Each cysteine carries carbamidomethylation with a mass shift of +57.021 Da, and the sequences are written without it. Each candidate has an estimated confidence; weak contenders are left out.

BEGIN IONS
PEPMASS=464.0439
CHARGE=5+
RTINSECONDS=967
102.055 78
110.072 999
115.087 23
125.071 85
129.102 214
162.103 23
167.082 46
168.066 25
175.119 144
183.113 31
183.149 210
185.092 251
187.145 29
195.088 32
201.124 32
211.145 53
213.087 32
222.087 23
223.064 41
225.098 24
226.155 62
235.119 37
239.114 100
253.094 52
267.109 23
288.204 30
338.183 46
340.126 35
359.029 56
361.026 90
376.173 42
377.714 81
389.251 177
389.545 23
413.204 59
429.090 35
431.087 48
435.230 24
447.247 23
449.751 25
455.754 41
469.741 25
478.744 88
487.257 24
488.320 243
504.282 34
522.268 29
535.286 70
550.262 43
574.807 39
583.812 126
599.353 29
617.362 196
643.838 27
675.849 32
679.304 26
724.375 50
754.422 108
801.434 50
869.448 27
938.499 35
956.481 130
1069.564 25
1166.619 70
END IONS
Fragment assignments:
  175.12 y1 +R
  288.20 y2 +L
  389.25 y3 +T
  488.32 y4 +V
  617.36 y5 +E
  754.42 y6 +H
  377.71 y6++
  869.45 y7 +D
  435.23 y7++
  956.48 y8 +S
  478.74 y8++
  1069.56 y9 +I
  535.29 y9++
  1166.62 y10 +P
  583.81 y10++
  389.55 y10+++
  213.09 b2 +DP
  724.38 b13++
  599.35 y5-H2O
  469.74 y8-H2O++
  574.81 y10-H2O++
  185.09 a2
  183.11 internal-VT-H2O
  183.15 internal-PI-CO
  201.12 internal-VT
  211.15 internal-PI
  225.10 internal-DH-CO
  226.16 internal-PK
  235.12 internal-HP
  239.11 internal-TH
  253.09 internal-DH
  267.11 internal-HE
  338.18 internal-THV
  340.13 internal-SDH
  376.17 internal-THH
  413.20 internal-PISD
  550.26 internal-PISDH
  679.30 internal-PISDHE
  102.06 E immonium
  110.07 H immonium
Candidate: DPPKTHVTHHPISDHEVTLR (99%)
Calculated mass: 2315.1771 Da | Mass error: +2.6 ppm | Intensity explained: 78% | Bond coverage: 11 of 19 | Neutral mass: 2315.183 Da | Stretches of unproven order: D1-P2, P3-H10

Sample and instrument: The biological source of the sample is Homo sapiens. Conditions of this sample: strain: EBV-transformed B-lymphoblastoid cell line; material: cells; medium: RPMI with 10% fetal calf serum; extract: HLA-DQ bound peptides, anti-DQ affinity purification and acid elution; method: nano-LC C18, Q Exactive data-dependent acquisition, positive mode. Fragmented using HCD.